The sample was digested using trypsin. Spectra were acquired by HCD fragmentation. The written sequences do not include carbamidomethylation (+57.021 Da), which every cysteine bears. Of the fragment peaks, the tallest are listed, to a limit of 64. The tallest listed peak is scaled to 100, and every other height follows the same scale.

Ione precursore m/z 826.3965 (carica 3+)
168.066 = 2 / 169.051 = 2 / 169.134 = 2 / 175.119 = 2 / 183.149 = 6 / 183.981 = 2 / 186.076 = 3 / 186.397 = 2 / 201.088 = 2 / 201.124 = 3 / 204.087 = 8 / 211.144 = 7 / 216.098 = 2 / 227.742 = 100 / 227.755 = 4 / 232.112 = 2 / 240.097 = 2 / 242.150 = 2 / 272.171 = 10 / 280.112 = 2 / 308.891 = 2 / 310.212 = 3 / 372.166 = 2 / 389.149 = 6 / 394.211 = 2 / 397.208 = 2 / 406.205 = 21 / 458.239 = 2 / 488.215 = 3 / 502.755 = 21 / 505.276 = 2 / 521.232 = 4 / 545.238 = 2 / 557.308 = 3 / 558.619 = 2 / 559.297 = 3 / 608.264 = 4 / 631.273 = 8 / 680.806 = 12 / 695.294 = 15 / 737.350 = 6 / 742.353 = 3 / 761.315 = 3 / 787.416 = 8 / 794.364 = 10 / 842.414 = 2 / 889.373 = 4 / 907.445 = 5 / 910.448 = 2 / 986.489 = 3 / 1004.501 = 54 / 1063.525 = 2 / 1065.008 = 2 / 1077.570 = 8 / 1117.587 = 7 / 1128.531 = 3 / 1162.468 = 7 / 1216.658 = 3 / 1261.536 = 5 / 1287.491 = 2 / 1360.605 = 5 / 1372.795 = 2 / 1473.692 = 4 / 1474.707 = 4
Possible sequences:
1. VECVGSEGASEGVVLPLVSSN[+0.9840]SGSR (prob. 99%)
Mods: deamidation on N21 | Molecular formula: C101H169N29O41S | Monoisotopic mass: 2476.1751 Da | Precursor error: -3.0 ppm | Intensity explained: 50% | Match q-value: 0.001 | Order not fixed by the main ion series: V1-C3, S6-E7, G8-A9, S10-G12, S22-S24
Fragment assignments:
mz,ion
175.119,y1
183.149,LP-CO internal
201.124,a2
211.144,LP internal
216.098,GAS internal
310.212,VLP internal
389.149,b3
406.205,y4
488.215,b4
502.755,y10 2+
521.232,y5
545.238,b5
559.297,y11 2+
608.264,y6
695.294,y7
761.315,b7
794.364,y8
889.373,b9
907.445,y9
986.489,y10-H2O
1004.501,y10
1117.587,y11
1162.468,b12
1216.658,y12
1261.536,b13
1360.605,b14
1473.692,b15
1474.707,b15 13C